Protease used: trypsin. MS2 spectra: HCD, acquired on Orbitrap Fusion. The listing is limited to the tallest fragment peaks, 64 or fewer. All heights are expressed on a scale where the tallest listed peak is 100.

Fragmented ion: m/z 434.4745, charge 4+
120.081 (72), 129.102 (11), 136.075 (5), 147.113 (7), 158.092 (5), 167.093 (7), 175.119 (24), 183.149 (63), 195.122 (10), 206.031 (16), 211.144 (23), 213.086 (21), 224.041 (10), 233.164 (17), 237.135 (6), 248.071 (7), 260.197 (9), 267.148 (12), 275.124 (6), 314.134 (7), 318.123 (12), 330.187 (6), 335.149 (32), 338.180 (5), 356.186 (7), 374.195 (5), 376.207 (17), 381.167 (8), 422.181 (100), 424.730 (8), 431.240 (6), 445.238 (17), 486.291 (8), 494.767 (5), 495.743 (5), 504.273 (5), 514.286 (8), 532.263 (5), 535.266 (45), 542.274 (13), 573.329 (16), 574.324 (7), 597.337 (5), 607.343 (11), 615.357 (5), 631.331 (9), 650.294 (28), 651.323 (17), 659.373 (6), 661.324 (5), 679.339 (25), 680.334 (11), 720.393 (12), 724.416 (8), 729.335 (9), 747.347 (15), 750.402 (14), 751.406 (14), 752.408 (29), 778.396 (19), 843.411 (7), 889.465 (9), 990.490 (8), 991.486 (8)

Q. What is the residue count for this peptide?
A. 15 residues.

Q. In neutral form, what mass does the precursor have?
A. (m/z − 1.00728) × 4 = 1733.869 Da.

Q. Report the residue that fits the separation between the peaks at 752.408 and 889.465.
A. The spacing of 137.057 matches histidine (H), whose residue mass is 137.059.

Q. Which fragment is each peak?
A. y1 +R at 175.12, y2 +C(+57.02) at 335.15, y3 +S at 422.18, y4 +L at 535.27, y5 +D at 650.29, y6 +P at 747.35, b2 +PI at 211.14, b7 at 752.41, b8 +H at 889.47, b8++ at 445.24, b9++ +V at 494.77, b9+++ at 330.19, y1-NH3 at 158.09, y2-NH3 at 318.12, y6-H2O at 729.34, y12-H2O++ at 680.33, b6-H2O at 597.34, a2 at 183.15, a7 at 724.42, PD internal at 213.09, HV internal at 237.14, SC(+57.02) internal at 248.07, HH internal at 275.12, SLH internal at 338.18, HHV internal at 374.20, immonium F at 120.08

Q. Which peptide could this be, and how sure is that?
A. PIFGSLHHVPDLSC(+57.02)R, almost certain

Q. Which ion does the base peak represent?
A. m/z 422.181, ion y3, the last 3 residues (SCR), charge 1+.

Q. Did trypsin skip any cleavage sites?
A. There are none.